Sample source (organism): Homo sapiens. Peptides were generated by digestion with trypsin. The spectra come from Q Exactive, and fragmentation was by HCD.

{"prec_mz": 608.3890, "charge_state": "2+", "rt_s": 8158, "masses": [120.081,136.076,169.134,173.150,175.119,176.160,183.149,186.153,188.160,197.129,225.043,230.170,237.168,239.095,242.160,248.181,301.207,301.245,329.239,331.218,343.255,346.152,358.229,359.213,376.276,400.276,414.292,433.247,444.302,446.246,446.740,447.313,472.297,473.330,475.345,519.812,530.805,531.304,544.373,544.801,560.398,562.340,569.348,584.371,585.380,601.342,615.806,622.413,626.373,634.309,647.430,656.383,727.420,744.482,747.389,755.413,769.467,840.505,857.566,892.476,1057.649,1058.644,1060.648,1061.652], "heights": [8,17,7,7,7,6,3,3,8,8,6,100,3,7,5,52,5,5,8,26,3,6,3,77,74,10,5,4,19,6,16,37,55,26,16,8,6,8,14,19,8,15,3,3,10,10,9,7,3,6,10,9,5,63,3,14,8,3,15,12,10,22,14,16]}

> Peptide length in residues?
A total of 7 residues.

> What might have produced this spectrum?
[+229.1629]-ELPSLAK[+229.1629]
Est. probability: 0.99

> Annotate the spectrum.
[(376.276, "y(1)"), (447.313, "y(2)"), (560.398, "y(3)"), (647.430, "y(4)"), (744.482, "y(5)"), (857.566, "y(6)"), (359.213, "b(1)"), (472.297, "b(2)"), (569.348, "b(3)"), (656.383, "b(4)"), (769.467, "b(5)"), (840.505, "b(6)"), (331.218, "a(1)"), (444.302, "a(2)"), (230.170, "intact tag")]